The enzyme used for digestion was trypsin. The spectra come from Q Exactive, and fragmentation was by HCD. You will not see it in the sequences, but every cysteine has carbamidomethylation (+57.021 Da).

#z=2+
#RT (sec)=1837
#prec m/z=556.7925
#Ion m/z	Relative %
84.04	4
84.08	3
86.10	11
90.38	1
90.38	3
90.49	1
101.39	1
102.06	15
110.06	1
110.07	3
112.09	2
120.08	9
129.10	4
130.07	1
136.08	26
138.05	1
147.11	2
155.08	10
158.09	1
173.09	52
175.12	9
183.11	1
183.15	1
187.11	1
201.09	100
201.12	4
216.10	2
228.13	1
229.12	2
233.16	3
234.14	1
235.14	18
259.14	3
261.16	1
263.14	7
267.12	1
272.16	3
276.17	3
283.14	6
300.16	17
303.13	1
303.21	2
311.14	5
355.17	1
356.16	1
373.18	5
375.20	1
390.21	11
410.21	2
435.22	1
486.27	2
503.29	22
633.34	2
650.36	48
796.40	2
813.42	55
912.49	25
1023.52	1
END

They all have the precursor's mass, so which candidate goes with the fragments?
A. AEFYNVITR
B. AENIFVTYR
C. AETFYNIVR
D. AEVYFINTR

D; AEVYFINTR.

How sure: 0.99
Identified fragments: 175.12 is y1, 276.17 is y2, 390.21 is y3, 503.29 is y4, 650.36 is y5, 813.42 is y6, 912.49 is y7, 201.09 is b2, 300.16 is b3, 158.09 is y1-NH3, 259.14 is y2-NH3, 373.18 is y3-NH3, 486.27 is y4-NH3, 633.34 is y5-NH3, 796.40 is y6-NH3, 1023.52 is y8-H2O, 173.09 is a2, 272.16 is a3, 201.12 is internal EV-CO, 216.10 is internal NT, 228.13 is internal IN, 229.12 is internal EV, 233.16 is internal FI-CO, 235.14 is internal VY-CO, 261.16 is internal FI, 263.14 is internal VY, 283.14 is internal YF-CO, 311.14 is internal YF, 375.20 is internal FIN, 410.21 is internal VYF, 84.04 is imm E-H2O, 86.10 is imm L/I, 102.06 is imm E, 112.09 is imm R-NH3, 120.08 is imm F, 136.08 is imm Y